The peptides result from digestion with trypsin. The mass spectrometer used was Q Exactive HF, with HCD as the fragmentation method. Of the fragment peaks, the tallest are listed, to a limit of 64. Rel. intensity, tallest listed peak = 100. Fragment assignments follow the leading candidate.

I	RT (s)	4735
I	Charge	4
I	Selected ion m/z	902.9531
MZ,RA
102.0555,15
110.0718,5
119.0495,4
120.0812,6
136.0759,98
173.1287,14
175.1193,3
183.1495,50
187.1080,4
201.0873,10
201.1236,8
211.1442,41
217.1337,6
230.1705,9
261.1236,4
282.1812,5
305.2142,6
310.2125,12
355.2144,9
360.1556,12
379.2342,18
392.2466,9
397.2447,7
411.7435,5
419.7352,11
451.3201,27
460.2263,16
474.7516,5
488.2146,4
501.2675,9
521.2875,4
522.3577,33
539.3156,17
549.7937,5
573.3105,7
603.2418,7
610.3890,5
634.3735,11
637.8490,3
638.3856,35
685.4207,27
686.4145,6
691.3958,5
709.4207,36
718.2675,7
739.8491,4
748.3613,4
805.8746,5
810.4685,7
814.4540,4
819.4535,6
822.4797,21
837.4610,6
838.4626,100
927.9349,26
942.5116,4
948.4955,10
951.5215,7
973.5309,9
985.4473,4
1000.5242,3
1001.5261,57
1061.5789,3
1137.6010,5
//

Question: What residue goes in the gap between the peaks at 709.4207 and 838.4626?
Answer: That is a gap of 129.0419, so it matches glutamate (E) (residue mass 129.0426).

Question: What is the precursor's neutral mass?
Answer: In daltons, 3607.783, from (m/z − 1.00728) × 4.

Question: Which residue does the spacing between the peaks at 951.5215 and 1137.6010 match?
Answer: Delta = 186.0795; match: tryptophan (W) (residue mass 186.0793).

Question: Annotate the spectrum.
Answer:
451.3201 → y1 +K[+304.2071]
522.3577 → y2 +A
685.4207 → y3 +Y
822.4797 → y4 +H
411.7435 → y4²⁺
951.5215 → y5 +E
1137.6010 → y6 +W
748.3613 → y9²⁺ +QDD
805.8746 → y10²⁺ +D
927.9349 → y12²⁺ +PF
985.4473 → y13²⁺ +D
392.2466 → b1 +[+304.2071]-S
539.3156 → b2 +F
638.3856 → b3 +V
709.4207 → b4 +A
838.4626 → b5 +E
1001.5261 → b6 +Y
739.8491 → y9-NH3²⁺
610.3890 → a3
810.4685 → a5
973.5309 → a6
173.1287 → int SI-CO
183.1495 → int PI-CO
187.1080 → int VS
201.0873 → int AE
201.1236 → int SI
211.1442 → int PI
261.1236 → int YP
310.2125 → int PIV
360.1556 → int DPF
397.2447 → int PIVS
488.2146 → int PFDQ
603.2418 → int PFDQD
718.2675 → int PFDQDD
102.0555 → immonium E
110.0718 → immonium H
120.0812 → immonium F
136.0759 → immonium Y
305.2142 → cleaved tag

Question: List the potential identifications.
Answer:
1. [+304.2071]-SFVAEYPIVSIEDPFDQDDWEHYAK[+304.2071] | 99%

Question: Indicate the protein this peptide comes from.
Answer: Bifunctional enolase 2/transcriptional activator (ENO2, P25696), residues 289 to 313 (other genes whose proteins hold it: 3).

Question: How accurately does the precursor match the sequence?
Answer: A theoretical m/z of 902.9484 puts the error at +5.2 ppm.

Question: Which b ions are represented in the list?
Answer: b1, b2, b3, b4, b5 and b6.

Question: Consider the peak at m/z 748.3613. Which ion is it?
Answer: m/z 748.3613 is labelled y9²⁺, which refers to the last 9 residues (QDDWEHYAK), charge 2+.